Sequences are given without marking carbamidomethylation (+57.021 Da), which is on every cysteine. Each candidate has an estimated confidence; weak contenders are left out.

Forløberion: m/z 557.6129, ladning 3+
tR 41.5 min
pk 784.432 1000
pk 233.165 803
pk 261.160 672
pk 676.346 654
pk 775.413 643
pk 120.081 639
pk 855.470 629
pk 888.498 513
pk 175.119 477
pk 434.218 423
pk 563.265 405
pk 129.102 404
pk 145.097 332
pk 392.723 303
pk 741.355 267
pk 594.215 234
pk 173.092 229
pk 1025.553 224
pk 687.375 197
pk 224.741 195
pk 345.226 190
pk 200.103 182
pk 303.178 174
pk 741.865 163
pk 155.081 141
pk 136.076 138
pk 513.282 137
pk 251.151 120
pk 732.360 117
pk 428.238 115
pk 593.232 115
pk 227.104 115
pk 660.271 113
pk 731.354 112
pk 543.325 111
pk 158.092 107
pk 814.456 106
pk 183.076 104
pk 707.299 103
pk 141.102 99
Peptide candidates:
#1 ATQDTEHLVLEMGAR, probability 99%
Modifications: none; Chemical formula: C69H115N21O25S; Error: +4.5 ppm; Explained intensity: 41%; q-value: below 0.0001
Ions assigned: a2 at 145.10, b2-H2O at 155.08, y1-NH3 at 158.09, b2 at 173.09, y1 at 175.12, internal-HL at 251.15, y3 at 303.18, y4 at 434.22, y9²⁺ at 513.28, y5 at 563.27, y6 at 676.35, y13-NH3²⁺ at 741.36, y7 at 775.41, y8 at 888.50, y9 at 1025.55

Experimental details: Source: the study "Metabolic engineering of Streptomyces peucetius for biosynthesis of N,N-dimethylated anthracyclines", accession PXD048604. Organism(s): Streptomyces peucetius subsp. caesius. The digestion used trypsin. Spectra were acquired by HCD fragmentation; the instrument was Q Exactive HF.